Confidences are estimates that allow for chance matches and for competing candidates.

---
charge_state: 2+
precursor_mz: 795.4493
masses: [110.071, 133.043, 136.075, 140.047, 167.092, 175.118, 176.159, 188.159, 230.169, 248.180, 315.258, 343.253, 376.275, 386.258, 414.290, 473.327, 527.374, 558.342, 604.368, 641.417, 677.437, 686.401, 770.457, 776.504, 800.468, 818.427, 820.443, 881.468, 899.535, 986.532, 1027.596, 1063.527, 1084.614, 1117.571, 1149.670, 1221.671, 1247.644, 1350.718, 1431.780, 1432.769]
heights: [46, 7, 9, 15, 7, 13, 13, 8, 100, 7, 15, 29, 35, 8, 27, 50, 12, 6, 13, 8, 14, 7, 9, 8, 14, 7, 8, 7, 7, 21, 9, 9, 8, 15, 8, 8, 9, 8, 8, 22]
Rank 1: [+229.1629]-LALNESEMPK[+229.1629]
P(correct): 99%
Explained intensity: 57%
Cleavages seen: 8 of 9
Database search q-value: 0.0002
Protein's organism: Nematostella vectensis
Fragment ions:
230.169  intact tag
315.258  a1
343.253  b1
376.275  y1
414.290  b2
473.327  y2
527.374  b3
604.368  y3
641.417  b4
770.457  b5
820.443  y5
986.532  b7
1063.527  y7
1117.571  b8
1247.644  y9

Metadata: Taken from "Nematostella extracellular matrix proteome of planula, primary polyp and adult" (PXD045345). Sampled organism(s): Nematostella vectensis. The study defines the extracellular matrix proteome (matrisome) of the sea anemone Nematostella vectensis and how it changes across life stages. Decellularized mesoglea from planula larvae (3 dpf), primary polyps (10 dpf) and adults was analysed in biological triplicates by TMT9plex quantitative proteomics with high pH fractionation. Experimental condition: material: decellularized mesoglea (extracellular matrix). Enzyme used for proteolysis: trypsin. Acquisition instrument: Q Exactive.